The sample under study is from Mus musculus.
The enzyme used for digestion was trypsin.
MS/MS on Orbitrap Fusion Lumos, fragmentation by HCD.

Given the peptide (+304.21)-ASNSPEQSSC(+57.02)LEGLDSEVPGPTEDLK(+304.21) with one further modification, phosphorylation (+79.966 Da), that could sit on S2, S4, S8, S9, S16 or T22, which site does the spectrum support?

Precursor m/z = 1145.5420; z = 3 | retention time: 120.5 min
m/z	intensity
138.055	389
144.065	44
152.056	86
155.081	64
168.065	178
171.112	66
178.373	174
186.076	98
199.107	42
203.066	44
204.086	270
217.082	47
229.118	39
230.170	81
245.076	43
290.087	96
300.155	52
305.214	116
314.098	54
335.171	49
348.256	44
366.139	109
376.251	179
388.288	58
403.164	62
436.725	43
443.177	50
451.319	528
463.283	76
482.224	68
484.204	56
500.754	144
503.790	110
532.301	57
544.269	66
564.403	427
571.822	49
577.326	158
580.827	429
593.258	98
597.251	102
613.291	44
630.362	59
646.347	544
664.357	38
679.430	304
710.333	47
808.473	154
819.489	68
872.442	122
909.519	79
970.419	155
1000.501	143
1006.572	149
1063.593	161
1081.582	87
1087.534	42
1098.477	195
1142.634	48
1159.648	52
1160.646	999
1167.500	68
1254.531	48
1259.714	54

The site is S4: (+304.21)-ASNS(+79.97)PEQSSC(+57.02)LEGLDSEVPGPTEDLK(+304.21). b2+ at 463.283 and b3+ at 577.326: consistent with S4, not with S2. b6+ at 970.419 and b7+ at 1098.477: consistent with S4, not with S8. For b6+ at 970.419 and b7+ at 1098.477, S4 gives a match and placement on S9 gives none.

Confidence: 99%
Interpreted peaks: 1160.646 is y8+; 646.347 is b4-H3PO4+; 451.319 is y1+; 580.827 is y8++; 564.403 is y2+; 679.430 is y3+; 1098.477 is b7+; 376.251 is b1+; 1063.593 is y7+; 577.326 is b3+; 970.419 is b6+; 808.473 is y4+; 1006.572 is y6+; 1000.501 is b7-H3PO4+; 872.442 is b6-H3PO4+; 305.214 is cleaved tag; 503.790 is y6++; 597.251 is internal PGPTED; 909.519 is y5+; 463.283 is b2+; 482.224 is internal PGPTE; 1167.500 is b8-H2O+; 171.112 is internal GL; 155.081 is internal PG; 403.164 is internal C(+57.02)LE; 630.362 is y9++; 532.301 is y7++; 1259.714 is y9+; 300.155 is internal LEG; 443.177 is internal PTED; 571.822 is y8-H2O++; 1142.634 is y8-H2O+; 1254.531 is b9-H2O+; 217.082 is internal SE; 203.066 is internal DS; 348.256 is a1+; 245.076 is internal ED; 1087.534 is b8-H3PO4+; 199.107 is internal PT; 229.118 is internal LD